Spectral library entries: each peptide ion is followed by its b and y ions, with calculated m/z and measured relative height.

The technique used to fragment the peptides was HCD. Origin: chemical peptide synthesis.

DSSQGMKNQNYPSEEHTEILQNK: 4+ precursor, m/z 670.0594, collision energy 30
(712.854, 999)[y12++] (754.027, 170)[y19+++] (664.328, 164)[y11++] (203.066, 131)[b2] (794.386, 106)[y13++]
(825.724, 105)[y21+++] (691.340, 98)[y17+++] (261.156, 93)[y2] (475.572, 85)[y12+++] (502.298, 74)[y4]
(147.113, 65)[y1] (1090.458, 63)[b10] (845.473, 61)[y7] (627.264, 61)[b11++] (976.415, 53)[b9]
(982.532, 53)[y8] (744.425, 52)[y6] (491.769, 47)[y8++] (851.408, 46)[y14++] (1036.506, 46)[y17++]
(545.733, 38)[b10++] (1111.574, 37)[y9] (389.214, 32)[y3]

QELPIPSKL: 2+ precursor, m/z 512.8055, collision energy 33
(444.282, 999)[y4] (654.419, 251)[y6] (258.108, 222)[b2] (260.197, 152)[y2] (371.193, 120)[b3]
(767.503, 93)[y7] (347.229, 77)[y3] (327.713, 65)[y6++] (557.366, 55)[y5] (447.258, 36)[b8++]
(468.245, 24)[b4] (132.102, 20)[y1] (581.329, 18)[b5] (896.545, 9)[y8] (384.255, 9)[y7++]

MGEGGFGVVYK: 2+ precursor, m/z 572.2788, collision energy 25
(1012.510, 999)[y10] (826.446, 869)[y8] (189.069, 553)[b2] (318.112, 392)[b3] (955.488, 358)[y9]
(310.176, 316)[y2] (565.334, 305)[y5] (409.245, 273)[y3] (769.424, 265)[y7] (147.113, 177)[y1]
(712.403, 147)[y6] (375.133, 81)[b4] (834.381, 66)[b9] (506.759, 60)[y10++] (735.313, 58)[b8]
(478.248, 51)[y9++] (508.313, 42)[y4] (997.445, 41)[b10] (579.223, 39)[b6] (432.155, 29)[b5]
(385.216, 10)[y7++] (356.705, 9)[y6++] (636.245, 9)[b7] (413.727, 7)[y8++]